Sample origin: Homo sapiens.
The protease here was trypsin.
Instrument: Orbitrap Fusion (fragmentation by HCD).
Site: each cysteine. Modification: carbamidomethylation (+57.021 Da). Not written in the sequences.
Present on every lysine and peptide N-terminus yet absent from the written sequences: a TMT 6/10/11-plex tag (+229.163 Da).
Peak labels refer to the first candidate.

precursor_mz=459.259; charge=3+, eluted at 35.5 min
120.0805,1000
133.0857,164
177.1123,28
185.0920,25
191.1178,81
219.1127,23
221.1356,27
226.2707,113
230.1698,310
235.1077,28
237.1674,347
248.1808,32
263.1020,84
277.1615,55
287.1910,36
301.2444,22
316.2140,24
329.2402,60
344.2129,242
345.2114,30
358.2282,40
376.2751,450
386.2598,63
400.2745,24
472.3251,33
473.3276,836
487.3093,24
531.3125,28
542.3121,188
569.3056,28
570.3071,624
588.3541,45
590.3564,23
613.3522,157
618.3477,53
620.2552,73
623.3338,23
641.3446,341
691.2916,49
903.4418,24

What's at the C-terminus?
Lysine, symbol K.

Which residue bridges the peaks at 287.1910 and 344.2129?
Measured gap 57.0219 versus residue mass 57.0215: a match to glycine (G).

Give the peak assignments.
y1 +K at 376.2751 | y2 +P at 473.3276 | y2++ at 237.1674 | y3 +D at 588.3541 | b1 +G at 287.1910 | b2 +G at 344.2129 | b4 +PE at 570.3071 | b5 +A at 641.3446 | b7 +FD at 903.4418 | b5-H2O at 623.3338 | a2 at 316.2140 | a4 at 542.3121 | a5 at 613.3522 | internal-AF-CO at 191.1178 | internal-AF at 219.1127 | internal-FD-CO at 235.1077 | internal-FD at 263.1020 | imm F at 120.0805 | tag ion at 230.1698

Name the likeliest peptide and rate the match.
GGPEAFDPK
Confidence: 0.99

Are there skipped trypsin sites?
Missed sites: 0.